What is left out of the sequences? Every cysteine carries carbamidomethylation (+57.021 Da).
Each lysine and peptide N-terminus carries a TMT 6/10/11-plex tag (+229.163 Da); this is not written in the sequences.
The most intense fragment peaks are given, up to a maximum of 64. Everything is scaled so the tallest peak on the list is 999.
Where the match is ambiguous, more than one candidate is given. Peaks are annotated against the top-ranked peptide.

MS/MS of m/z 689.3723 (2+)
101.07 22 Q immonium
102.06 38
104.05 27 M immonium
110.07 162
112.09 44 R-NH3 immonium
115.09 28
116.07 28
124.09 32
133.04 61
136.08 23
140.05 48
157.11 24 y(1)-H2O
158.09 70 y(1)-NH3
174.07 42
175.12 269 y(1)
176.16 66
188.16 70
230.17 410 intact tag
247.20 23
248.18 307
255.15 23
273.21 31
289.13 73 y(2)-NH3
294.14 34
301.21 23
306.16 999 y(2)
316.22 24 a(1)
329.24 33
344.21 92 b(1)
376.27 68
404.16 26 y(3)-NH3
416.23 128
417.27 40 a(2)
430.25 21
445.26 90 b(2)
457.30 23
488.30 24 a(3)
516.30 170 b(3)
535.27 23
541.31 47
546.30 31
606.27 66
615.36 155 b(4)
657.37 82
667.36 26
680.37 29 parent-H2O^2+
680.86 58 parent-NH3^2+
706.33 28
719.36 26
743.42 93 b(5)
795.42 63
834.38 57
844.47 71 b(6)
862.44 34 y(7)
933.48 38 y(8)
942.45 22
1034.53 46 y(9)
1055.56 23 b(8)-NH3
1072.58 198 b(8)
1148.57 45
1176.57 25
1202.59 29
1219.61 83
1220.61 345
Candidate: NTAVQTIDMR
Confidence in the match: confident
Modified residues: only the fixed ones | Formula: C54[13C]4H101N16[15N]O19S | Mass error: +1.1 ppm | Explained intensity: 58% | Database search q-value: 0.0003 | Neutral mass: 1376.730 Da | Stretches of unproven order: I7-D8

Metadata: The sample is from Nematostella vectensis. Conditions of this sample: material: decellularized mesoglea (extracellular matrix). The protease here was trypsin. The instrument in this experiment was Q Exactive.